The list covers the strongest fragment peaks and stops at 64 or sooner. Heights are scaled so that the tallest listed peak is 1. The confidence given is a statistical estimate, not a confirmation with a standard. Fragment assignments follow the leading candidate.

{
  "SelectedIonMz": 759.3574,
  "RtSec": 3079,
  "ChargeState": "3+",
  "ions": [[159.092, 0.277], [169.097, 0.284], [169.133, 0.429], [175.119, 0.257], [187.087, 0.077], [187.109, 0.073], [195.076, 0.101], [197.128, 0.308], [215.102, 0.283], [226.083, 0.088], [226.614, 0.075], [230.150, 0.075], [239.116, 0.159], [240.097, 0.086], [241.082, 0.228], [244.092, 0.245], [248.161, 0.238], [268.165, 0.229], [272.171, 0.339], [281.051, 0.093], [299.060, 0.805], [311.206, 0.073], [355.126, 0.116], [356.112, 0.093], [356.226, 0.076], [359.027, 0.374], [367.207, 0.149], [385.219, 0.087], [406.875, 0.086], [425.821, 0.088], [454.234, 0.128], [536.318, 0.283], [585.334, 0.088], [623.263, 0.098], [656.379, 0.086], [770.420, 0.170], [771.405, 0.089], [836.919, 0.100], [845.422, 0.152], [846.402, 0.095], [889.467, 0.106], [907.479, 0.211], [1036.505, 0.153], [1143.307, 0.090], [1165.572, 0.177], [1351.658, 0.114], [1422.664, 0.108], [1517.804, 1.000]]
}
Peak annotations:
m/z 248.16: y2
m/z 385.22: y3
m/z 585.33: y5
m/z 656.38: y6
m/z 770.42: y7
m/z 907.48: y8
m/z 454.23: y8^2+
m/z 1036.51: y9
m/z 1165.57: y10
m/z 1351.66: y11
m/z 1422.66: y12
m/z 845.42: y15^2+
m/z 215.10: b2
m/z 230.15: y2-H2O
m/z 367.21: y3-H2O
m/z 889.47: y8-H2O
m/z 836.92: y15-NH3^2+
m/z 187.11: a2
m/z 268.17: PVA internal
m/z 159.09: Imm-W
Candidate: VDQEDPVAAWEEHNASLHTK
ID confidence: 0.99
PTMs: none
Molecular formula: C98H146N28O35
Calculated mass: 2275.0505 Da
Error: -0.1 ppm
Backbone bonds with an ion: 12 of 19
Species: Priestia megaterium
Precursor neutral mass: 2275.050 Da

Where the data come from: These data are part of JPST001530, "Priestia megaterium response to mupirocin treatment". Taxonomy: Priestia megaterium NBRC 15308 = ATCC 14581. Enzyme used for proteolysis: trypsin. Acquisition instrument: Q Exactive.